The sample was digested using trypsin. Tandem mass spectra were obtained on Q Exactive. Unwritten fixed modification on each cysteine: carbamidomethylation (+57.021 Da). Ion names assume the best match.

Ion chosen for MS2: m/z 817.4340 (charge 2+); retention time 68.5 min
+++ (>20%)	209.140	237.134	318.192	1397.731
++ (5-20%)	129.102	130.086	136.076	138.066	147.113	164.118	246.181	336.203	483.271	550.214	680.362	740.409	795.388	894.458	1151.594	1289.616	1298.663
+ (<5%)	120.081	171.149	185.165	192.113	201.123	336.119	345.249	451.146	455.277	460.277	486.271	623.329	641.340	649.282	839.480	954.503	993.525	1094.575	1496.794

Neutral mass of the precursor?
1632.853 Da; that is (m/z − 1.00728) times 2.

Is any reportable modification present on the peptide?
None.

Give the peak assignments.
y(1) 147.113; y(2) 246.181; y(3) 345.249; y(4) 460.277; y(6) 680.362; y(10) 1094.575; y(11) 1151.594; y(12) 1298.663; y(13) 1397.731; y(14) 1496.794; b(2) 237.134; b(3) 336.203; b(4) 483.271; b(9) 954.503; b(12) 1289.616; y(1)-H2O 129.102; y(1)-NH3 130.086; b(3)-H2O 318.192; a(2) 209.140; a(4) 455.277; int GYD 336.119; F immonium 120.081; Y immonium 136.076

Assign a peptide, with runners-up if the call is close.
HVVFGSVVEGYDVVK, very strong, 99%

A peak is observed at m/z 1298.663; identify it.
Identity of m/z 1298.663: y(12) - the last 12 residues (FGSVVEGYDVVK), charge 1+.

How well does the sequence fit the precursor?
Error +1.4 ppm vs. calculated m/z 817.4329.